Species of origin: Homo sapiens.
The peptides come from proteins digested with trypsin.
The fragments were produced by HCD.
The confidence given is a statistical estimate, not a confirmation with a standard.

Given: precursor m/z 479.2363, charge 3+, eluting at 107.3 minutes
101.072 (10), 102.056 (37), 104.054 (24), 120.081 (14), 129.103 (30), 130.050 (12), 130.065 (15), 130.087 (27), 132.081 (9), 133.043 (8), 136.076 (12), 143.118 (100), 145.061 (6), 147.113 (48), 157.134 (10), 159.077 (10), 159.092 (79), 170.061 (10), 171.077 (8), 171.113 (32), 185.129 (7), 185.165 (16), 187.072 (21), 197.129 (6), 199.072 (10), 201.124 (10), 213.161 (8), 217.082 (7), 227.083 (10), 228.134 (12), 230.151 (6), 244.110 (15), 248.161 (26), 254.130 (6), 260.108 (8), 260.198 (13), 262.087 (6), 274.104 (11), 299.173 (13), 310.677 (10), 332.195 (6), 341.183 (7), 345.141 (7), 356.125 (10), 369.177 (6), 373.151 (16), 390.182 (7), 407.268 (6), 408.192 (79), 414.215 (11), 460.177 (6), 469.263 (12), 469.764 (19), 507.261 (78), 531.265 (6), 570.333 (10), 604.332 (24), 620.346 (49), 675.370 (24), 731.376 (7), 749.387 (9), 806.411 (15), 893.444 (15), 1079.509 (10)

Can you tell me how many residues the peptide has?
Residue count: 13.

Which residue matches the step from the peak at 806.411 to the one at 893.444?
The residue matching the gap of 87.033 is serine (S), residue mass 87.032.

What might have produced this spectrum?
1. AVWGESGELVC(cam)TK (confidence 0.99)

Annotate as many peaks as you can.
143.118 a2, 408.192 y3, 159.092 imm W, 507.261 y4, 620.346 y5, 147.113 y1, 102.056 imm E, 171.113 b2, 129.103 y1-H2O, 130.087 y1-NH3, 248.161 y2, 187.072 int(GE), 185.165 int(LV-CO), 373.151 int(WGE), 893.444 y8, 244.110 int(WG), 806.411 y7, 414.215 b4, 274.104 int(GES), 159.077 int(GE-CO), 1079.509 y10, 310.677 y5++, 199.072 int(ES-H2O), 749.387 y6, 213.161 int(LV), 260.108 int(VC(cam)), 133.043 imm C(cam), 217.082 int(ES), 731.376 y6-H2O, 390.182 y3-H2O, 145.061 int(SG), 230.151 y2-H2O, 262.087 int(C(cam)T)

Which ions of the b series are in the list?
b2 and b4.

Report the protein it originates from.
Acetoacetyl-CoA synthetase (AACS, Q86V21), residues 477 to 489.